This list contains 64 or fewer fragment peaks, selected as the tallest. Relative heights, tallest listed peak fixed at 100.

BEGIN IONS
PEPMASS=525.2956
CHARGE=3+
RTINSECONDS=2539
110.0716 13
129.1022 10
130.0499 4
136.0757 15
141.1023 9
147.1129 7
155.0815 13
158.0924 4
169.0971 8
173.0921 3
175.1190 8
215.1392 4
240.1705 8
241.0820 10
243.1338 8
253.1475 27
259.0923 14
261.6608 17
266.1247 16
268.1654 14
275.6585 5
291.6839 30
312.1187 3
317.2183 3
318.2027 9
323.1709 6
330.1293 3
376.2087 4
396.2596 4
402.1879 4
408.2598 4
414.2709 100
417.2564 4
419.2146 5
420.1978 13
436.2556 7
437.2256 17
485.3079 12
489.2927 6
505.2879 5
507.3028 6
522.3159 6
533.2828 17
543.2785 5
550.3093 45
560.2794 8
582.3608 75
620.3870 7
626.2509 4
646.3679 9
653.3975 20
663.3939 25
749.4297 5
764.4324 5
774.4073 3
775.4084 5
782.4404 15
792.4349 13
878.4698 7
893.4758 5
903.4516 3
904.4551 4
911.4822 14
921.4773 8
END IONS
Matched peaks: y1 = 147.1129 | y3 = 317.2183 | y4 = 414.2709 | y5 = 485.3079 | y6 = 582.3608 | y6++ = 291.6839 | y7 = 653.3975 | y8 = 782.4404 | y9 = 911.4822 | b2 = 266.1247 | b3 = 437.2256 | b4 = 550.3093 | b4++ = 275.6585 | b5 = 663.3939 | b6 = 792.4349 | b7 = 921.4773 | y1-H2O = 129.1022 | y4-H2O = 396.2596 | y8-H2O = 764.4324 | y9-H2O = 893.4758 | b3-H2O = 419.2146 | b3-NH3 = 420.1978 | b4-NH3 = 533.2828 | b5-NH3 = 646.3679 | b6-NH3 = 775.4084 | b7-NH3 = 904.4551 | a4 = 522.3159 | internal-AP-CO = 141.1023 | internal-PG = 155.0815 | internal-AP = 169.0971 | internal-IE-CO = 215.1392 | internal-EE-H2O = 241.0820 | internal-IE = 243.1338 | internal-EE = 259.0923 | internal-PGI = 268.1654 | internal-EEA-H2O = 312.1187 | internal-PAPG = 323.1709 | internal-EEA = 330.1293 | internal-PAPGI = 436.2556 | immonium H = 110.0716
Proposed peptide: HQK(+43.01)IIEEAPAPGIK
Confidence: 90%
Next best: none
PTMs: carbamylation on K3 | Monoisotopic mass: 1572.8624 Da | Mass error: +1.6 ppm | Share of listed intensity explained: 78% | Backbone bonds with an ion: 11 of 13 | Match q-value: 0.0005 | Protein match: Methylcrotonoyl-CoA carboxylase subunit alpha, mitochondrial (MCCC1, Q96RQ3) | Residues: 282-295 | Organism: Homo sapiens | Precursor neutral mass: 1572.865 Da | Order not fixed by the main ion series: H1-Q2, G12-I13

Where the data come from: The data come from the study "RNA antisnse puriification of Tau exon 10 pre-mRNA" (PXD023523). The sample was taken from Homo sapiens. Recorded for this sample: strain: SH-SY5Y; material: cells; genotype: stably expressing Tau minigene; treatment: GAPDH mRNA probe pull-down (control); extract: RNA antisense purification after UV crosslinking. The protease used was trypsin. Instrument used: Q Exactive HF. Fragmentation used: HCD.